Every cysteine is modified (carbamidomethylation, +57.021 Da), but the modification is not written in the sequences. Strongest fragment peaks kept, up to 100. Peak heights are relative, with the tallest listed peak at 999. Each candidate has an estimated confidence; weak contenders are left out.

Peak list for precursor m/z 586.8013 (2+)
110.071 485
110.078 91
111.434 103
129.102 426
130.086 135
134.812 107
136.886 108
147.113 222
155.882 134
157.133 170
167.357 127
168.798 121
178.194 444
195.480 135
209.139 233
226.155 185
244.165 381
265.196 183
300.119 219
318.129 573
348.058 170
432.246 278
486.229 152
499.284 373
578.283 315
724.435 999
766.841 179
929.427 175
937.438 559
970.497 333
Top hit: TTDMPKPSAPK, very strong
Modifications: none
Elemental formula: C50H85N13O17S
Monoisotopic mass: 1171.5907 Da
Precursor mass error: -2.3 ppm
Share of listed intensity explained: 53%
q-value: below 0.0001
From protein: Testis-expressed protein 2 (TEX2, Q8IWB9)
Observed mass: 1171.588 Da
Order taken from the database: P5-K6, P7-A9
What each peak is:
y1-H2O 129.102
y1-NH3 130.086
y1 147.113
y2-H2O 226.155
y2 244.165
b3-H2O 300.119
b3 318.129
y5 499.284
parent-NH3(2+) 578.283
y7 724.435
b9 929.427
y9 970.497

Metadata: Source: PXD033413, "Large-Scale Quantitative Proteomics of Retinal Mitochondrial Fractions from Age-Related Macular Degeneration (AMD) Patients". Origin (species): Homo sapiens. Recorded for this sample: material: retinal pigment epithelium, organelle-enriched fraction; clinical group: no AMD (Minnesota Grading System stage 1). The protease used was trypsin. Tandem mass spectra were obtained on Orbitrap Fusion Lumos.